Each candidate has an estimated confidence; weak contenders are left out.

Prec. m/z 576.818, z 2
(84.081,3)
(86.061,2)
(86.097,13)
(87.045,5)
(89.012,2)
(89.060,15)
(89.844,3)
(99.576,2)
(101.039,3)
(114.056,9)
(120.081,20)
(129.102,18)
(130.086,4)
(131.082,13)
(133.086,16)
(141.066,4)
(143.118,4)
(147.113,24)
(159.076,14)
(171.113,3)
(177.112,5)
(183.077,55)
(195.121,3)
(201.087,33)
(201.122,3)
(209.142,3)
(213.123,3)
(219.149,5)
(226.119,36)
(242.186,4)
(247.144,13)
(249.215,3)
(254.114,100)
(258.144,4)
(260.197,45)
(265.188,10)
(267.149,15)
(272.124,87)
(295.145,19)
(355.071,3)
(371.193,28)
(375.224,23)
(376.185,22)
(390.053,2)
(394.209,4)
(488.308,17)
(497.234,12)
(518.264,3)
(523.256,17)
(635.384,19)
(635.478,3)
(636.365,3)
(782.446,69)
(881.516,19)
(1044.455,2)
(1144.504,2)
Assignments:
y1 +K	147.11
y2 +L	260.20
y3 +D	375.22
y4 +L	488.31
y5 +F	635.38
y6 +F	782.45
y7 +V	881.52
b1 +(+42.01)-A	114.06
b2 +S	201.09
b3 +A	272.12
b4 +V	371.19
b5 +F	518.26
y1-18	129.10
y1-17	130.09
y2-18	242.19
b2-18	183.08
b3-18	254.11
a1	86.06
int. SA-28	131.08
int. SA-18	141.07
int. AV-28	143.12
int. SA	159.08
int. AV	171.11
int. VF-28	219.15
int. VF	247.14
int. SAV	258.14
int. FF-28	267.15
int. FF	295.15
int. FLD	376.19
int. FFLD	523.26
Imm-K-17	84.08
Imm-L/I	86.10
Imm-F	120.08
Peptide call: (+42.01)-ASAVFFLDLK
Certainty: confident, 99%
Modifications: acetylation on the N-terminus
Formula: C56H85N11O15
Calculated mass: 1151.6227 Da
Cleavages seen: 9 of 9
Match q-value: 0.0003
Precursor neutral mass: 1151.621 Da

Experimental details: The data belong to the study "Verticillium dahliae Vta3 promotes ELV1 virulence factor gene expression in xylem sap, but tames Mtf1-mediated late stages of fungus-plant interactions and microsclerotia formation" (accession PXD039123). The sample material stems from Verticillium dahliae JR2. Digestion: trypsin. The measurements were made on Q Exactive HF. Fragments with a clear isotope pattern were recalculated as singly charged ions.